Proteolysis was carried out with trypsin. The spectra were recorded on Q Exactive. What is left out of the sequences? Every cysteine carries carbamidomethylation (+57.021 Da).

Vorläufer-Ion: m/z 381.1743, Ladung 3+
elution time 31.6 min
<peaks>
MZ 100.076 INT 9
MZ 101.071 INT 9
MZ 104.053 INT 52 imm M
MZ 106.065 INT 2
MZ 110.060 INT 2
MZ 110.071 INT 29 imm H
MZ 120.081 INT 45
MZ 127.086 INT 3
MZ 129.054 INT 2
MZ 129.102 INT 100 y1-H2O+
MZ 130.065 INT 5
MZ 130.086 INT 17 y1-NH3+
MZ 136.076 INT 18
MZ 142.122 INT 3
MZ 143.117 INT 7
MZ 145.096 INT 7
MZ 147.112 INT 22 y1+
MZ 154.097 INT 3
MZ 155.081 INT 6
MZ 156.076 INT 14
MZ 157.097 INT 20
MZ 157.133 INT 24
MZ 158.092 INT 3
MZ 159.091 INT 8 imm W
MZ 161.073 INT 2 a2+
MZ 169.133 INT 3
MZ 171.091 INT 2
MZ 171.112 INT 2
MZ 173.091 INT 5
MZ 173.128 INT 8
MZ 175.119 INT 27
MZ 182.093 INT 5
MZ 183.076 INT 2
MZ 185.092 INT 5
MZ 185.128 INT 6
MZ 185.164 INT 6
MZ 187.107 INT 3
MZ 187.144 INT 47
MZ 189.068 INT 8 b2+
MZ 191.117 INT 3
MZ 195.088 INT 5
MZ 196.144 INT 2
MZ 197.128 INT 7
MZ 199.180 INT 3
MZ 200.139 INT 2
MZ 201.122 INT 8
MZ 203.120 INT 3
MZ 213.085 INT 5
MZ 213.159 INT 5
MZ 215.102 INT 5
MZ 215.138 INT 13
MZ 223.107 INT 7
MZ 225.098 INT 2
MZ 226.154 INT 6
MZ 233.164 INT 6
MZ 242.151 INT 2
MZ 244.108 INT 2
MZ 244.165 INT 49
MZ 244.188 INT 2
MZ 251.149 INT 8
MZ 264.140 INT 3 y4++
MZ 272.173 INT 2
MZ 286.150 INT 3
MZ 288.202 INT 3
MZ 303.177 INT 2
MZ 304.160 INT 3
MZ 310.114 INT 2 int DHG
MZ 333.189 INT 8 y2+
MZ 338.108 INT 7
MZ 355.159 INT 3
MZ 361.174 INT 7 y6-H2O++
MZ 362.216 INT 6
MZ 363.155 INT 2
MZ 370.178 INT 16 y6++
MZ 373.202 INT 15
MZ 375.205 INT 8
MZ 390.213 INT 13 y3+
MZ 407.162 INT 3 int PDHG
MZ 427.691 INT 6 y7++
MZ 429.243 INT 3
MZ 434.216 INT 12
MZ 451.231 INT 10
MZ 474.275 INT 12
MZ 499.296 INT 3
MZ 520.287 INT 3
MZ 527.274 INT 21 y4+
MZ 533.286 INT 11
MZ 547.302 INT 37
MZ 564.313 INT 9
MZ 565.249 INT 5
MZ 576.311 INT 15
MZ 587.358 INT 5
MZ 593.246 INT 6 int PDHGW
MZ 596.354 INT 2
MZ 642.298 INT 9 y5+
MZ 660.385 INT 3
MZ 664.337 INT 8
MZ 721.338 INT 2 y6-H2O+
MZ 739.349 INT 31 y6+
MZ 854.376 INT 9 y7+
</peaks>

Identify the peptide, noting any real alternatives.
MGVDPDHGWK
Estimated confidence: confident

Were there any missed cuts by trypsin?
None were missed.

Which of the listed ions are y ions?
y1, y2, y3, y4, y5, y6 and y7.